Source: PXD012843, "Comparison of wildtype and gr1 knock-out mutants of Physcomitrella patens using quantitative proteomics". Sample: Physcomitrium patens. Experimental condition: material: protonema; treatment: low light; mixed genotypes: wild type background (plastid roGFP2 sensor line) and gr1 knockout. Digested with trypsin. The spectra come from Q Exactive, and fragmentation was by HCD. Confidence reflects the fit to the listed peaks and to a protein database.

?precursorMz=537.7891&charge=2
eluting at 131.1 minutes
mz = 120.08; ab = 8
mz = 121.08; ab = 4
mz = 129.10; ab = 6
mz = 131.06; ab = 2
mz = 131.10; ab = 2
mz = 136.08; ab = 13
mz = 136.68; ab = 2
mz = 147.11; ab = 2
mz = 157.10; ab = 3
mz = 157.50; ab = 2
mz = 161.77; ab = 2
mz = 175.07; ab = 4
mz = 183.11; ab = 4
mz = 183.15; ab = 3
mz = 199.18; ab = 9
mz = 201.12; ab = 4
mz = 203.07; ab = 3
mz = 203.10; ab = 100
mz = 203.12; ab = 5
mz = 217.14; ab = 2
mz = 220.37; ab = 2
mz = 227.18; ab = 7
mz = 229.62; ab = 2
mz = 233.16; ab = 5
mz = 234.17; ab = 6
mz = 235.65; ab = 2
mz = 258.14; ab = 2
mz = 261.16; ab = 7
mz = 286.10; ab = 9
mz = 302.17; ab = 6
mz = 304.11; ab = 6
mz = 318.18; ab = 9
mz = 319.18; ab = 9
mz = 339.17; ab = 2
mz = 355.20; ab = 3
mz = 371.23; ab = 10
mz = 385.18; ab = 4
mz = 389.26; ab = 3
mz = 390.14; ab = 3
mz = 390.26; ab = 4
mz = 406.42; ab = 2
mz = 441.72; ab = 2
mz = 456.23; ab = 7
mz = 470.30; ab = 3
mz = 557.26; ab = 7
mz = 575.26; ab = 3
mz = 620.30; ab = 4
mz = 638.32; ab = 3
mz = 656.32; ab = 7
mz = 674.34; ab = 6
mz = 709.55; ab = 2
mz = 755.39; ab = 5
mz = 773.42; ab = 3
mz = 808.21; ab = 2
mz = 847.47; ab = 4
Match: SDTVTAVVVPS, probability 0.99
Calculated mass: 1073.5605 Da | Error: +3.0 ppm | Matched intensity: 52% | Observed mass: 1073.564 Da | Residues the ladder does not order: S1-D2, V4-A6, P10-S11
Matched peaks:
* 175.07 = a2
* 183.11 = internal TV-H2O
* 201.12 = internal TV
* 203.07 = b2
* 203.10 = y2
* 286.10 = b3-H2O
* 302.17 = y3
* 304.11 = b3
* 371.23 = internal VTAV
* 385.18 = b4-H2O
* 557.26 = b6-H2O
* 575.26 = b6
* 656.32 = b7-H2O
* 674.34 = b7
* 755.39 = b8-H2O